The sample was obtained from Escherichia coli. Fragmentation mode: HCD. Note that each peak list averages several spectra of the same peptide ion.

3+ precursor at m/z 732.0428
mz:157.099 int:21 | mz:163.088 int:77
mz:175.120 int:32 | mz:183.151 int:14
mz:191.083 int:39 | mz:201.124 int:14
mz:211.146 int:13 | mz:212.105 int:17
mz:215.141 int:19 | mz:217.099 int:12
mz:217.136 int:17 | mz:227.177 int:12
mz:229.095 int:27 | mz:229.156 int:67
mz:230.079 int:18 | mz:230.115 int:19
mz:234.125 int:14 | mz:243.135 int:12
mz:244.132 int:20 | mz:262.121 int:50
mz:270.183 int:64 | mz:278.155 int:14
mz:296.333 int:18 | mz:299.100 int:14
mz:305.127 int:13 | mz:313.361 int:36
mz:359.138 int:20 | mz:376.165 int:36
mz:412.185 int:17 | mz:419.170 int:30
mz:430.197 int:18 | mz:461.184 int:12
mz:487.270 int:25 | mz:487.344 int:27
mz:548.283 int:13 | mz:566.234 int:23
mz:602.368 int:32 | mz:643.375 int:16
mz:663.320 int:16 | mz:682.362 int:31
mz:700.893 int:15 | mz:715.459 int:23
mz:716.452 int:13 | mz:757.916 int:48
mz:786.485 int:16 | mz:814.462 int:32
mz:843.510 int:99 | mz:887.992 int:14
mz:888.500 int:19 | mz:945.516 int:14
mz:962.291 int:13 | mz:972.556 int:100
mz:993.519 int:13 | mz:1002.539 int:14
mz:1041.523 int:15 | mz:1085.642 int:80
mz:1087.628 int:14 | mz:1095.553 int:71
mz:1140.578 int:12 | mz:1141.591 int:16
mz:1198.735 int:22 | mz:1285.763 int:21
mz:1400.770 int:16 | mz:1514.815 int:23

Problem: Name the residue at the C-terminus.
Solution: Arginine, written R.

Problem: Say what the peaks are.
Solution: {"175.120": "y_1 +R", "487.344": "y_4 +ALK", "602.368": "y_5 +D", "715.459": "y_6 +I", "786.485": "y_7 +A", "843.510": "y_8 +G", "972.556": "y_9 +E", "1085.642": "y_10 +L", "1198.735": "y_11 +L", "1285.763": "y_12 +S", "643.375": "y_12²⁺", "262.121": "b_2 +FN", "376.165": "b_3 +N", "359.138": "b_3-NH3", "234.125": "a_2", "716.452": "y_6 13C"}

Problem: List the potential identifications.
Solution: FNNFIND[+43.9898]SLLEGAIDALKR
P(correct): 99%

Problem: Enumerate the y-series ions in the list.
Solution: y1, y4, y5, y6, y7, y8, y9, y10, y11 and y12.

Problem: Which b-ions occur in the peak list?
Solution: b2 and b3.